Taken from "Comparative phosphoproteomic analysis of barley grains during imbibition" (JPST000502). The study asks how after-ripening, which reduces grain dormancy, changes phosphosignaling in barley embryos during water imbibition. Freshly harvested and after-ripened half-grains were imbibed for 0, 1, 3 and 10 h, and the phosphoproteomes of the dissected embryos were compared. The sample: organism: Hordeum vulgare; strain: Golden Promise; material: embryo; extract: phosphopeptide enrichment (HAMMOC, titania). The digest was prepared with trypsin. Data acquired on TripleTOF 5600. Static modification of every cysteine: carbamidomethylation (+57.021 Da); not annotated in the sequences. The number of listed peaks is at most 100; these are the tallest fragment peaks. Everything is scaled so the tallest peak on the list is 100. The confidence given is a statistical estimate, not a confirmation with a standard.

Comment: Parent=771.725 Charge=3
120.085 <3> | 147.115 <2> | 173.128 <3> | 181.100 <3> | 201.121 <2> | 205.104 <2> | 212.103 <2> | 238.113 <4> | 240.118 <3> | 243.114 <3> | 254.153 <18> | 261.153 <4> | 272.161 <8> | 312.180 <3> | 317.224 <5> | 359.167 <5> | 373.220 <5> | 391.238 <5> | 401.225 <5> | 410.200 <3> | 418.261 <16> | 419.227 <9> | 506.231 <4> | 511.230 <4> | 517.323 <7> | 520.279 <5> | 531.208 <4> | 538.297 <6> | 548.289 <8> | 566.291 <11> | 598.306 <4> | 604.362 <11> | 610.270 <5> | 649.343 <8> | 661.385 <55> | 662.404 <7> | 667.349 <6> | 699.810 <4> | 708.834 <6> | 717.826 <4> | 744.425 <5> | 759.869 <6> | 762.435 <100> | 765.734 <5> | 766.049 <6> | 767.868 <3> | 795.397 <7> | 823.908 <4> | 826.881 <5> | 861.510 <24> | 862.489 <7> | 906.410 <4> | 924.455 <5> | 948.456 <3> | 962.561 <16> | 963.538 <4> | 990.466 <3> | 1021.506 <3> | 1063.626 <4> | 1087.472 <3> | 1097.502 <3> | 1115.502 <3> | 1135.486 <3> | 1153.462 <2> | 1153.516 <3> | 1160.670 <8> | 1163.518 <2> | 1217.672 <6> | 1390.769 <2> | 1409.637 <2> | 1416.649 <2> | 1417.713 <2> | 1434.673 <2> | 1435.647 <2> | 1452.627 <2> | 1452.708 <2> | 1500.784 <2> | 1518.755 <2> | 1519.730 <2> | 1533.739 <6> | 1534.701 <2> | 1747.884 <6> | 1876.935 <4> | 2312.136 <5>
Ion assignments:
* 147.115 = y1
* 201.121 = y4-NH3²⁺
* 254.153 = b3-H2O
* 272.161 = b3
* 317.224 = y3
* 401.225 = b4-H2O
* 418.261 = y4
* 419.227 = b4
* 548.289 = b5-H2O
* 566.291 = b5
* 604.362 = y6
* 649.343 = b6-H2O
* 661.385 = y7
* 667.349 = b6
* 744.425 = y8-H2O
* 762.435 = y8
* 765.734 = p-H2O³⁺
* 766.049 = p-NH3³⁺
* 795.397 = b7
* 823.908 = y17²⁺
* 861.510 = y9
* 924.455 = b8
* 962.561 = y10
* 1021.506 = y20²⁺
* 1135.486 = b11-H2O
* 1153.516 = b11
* 1160.670 = y12
* 1217.672 = y13
* 1434.673 = b14-H2O
* 1435.647 = b14-NH3
* 1518.755 = y16
* 1533.739 = b15-H2O
* 1534.701 = b15-NH3
* 1747.884 = y18
* 1876.935 = y19-H2O
Proposed peptides:
1. GTIFFTQEGDGPTTVTGSVTGLK [confident]
Mods: none; Molecular formula: C102H161N25O36; Explained intensity: 67%; Cleavages seen: 16 of 22; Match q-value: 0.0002; Precursor neutral mass: 2312.153 Da